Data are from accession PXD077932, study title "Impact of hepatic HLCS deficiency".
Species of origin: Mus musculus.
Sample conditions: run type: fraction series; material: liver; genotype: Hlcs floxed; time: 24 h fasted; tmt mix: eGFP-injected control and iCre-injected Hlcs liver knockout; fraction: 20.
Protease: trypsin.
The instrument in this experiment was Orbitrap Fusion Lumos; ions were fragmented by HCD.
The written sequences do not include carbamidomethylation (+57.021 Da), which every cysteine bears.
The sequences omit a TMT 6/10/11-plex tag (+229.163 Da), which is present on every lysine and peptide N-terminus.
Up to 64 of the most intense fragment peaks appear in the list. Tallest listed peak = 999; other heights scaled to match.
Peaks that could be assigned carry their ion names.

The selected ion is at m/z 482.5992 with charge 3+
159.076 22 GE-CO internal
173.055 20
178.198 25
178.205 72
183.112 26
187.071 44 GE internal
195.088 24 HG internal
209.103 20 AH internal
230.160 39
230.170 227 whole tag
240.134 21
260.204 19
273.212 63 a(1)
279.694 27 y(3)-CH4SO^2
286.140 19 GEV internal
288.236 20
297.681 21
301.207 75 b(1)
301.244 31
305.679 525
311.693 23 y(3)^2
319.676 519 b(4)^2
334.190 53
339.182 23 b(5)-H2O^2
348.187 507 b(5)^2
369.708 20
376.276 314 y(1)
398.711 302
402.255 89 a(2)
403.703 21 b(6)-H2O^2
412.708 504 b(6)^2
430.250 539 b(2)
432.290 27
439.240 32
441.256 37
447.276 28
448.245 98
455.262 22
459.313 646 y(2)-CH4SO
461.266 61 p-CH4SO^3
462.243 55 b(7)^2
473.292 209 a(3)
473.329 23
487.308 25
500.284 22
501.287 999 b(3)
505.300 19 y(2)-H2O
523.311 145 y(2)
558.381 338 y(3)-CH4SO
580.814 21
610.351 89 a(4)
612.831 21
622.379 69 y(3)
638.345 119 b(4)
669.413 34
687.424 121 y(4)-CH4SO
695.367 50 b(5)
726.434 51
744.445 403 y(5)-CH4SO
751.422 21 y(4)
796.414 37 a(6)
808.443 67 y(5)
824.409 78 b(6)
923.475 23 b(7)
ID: AEAHGEVM[Oxidation]K [almost certain, 99%]
Modified residues: oxidation on M8
Chemical formula: C56[13C]8H106N14[15N]2O19S
Calculated mass: 1444.7750 Da
Matched intensity: 80%
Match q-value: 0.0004
Protein: Family with sequence similarity 98, member C (Fam98c, E9PYD1)
Protein positions: 240-248
Residues whose order the peaks leave open: none